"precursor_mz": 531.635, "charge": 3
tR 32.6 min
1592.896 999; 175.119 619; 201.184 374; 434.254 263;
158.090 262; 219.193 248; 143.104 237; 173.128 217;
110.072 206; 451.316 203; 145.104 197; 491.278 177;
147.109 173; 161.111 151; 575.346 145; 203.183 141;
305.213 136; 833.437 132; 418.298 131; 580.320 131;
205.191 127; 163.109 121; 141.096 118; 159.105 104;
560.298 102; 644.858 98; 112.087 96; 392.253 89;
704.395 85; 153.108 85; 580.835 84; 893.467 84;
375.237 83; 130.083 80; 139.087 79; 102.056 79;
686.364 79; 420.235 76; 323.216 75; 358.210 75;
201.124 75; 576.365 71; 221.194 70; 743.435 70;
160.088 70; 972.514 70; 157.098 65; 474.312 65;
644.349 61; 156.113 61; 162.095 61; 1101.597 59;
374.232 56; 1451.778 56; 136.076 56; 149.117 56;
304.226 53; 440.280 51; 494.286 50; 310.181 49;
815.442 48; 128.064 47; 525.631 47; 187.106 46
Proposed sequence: [+304.2054]-EGIREETVSLR
Match confidence: very strong
Modifications: an iTRAQ 8-plex tag on the N-terminus
Theoretical neutral mass: 1591.8836 Da
Intensity explained: 46%
Bonds covered: 8 of 10
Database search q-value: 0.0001
Organism: Homo sapiens
Observed mass: 1591.883 Da
Stretches of unproven order: I3-R4, S9-L10
Annotation:
1592.896 999 parent; 175.119 619 y_1; 201.184 374 n/a; 434.254 263 b_1;
158.090 262 y_1-NH3; 219.193 248 n/a; 143.104 237 n/a; 173.128 217 n/a;
110.072 206 n/a; 451.316 203 n/a; 145.104 197 n/a; 491.278 177 b_2;
147.109 173 n/a; 161.111 151 n/a; 575.346 145 y_5; 203.183 141 n/a;
305.213 136 whole tag; 833.437 132 y_7; 418.298 131 n/a; 580.320 131 y_10^2;
205.191 127 n/a; 163.109 121 n/a; 141.096 118 n/a; 159.105 104 n/a;
560.298 102 b_7^2; 644.858 98 n/a; 112.087 96 Imm-R-NH3; 392.253 89 n/a;
704.395 85 y_6; 153.108 85 n/a; 580.835 84 n/a; 893.467 84 n/a;
375.237 83 y_3; 130.083 80 n/a; 139.087 79 n/a; 102.056 79 Imm-E;
686.364 79 n/a; 420.235 76 n/a; 323.216 75 n/a; 358.210 75 y_3-NH3;
201.124 75 n/a; 576.365 71 a_3; 221.194 70 n/a; 743.435 70 b_4-NH3;
160.088 70 n/a; 972.514 70 y_8-NH3; 157.098 65 n/a; 474.312 65 y_4;
644.349 61 b_9-H2O^2; 156.113 61 n/a; 162.095 61 n/a; 1101.597 59 b_7-H2O;
374.232 56 n/a; 1451.778 56 n/a; 136.076 56 n/a; 149.117 56 n/a;
304.226 53 n/a; 440.280 51 n/a; 494.286 50 n/a; 310.181 49 n/a;
815.442 48 y_7-H2O; 128.064 47 n/a; 525.631 47 parent-H2O^3; 187.106 46 n/a

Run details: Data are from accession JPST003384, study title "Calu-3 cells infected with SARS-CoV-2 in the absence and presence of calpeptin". Species: Homo sapiens. Digestion of the proteins employed trypsin. Acquisition was done on TripleTOF 5600.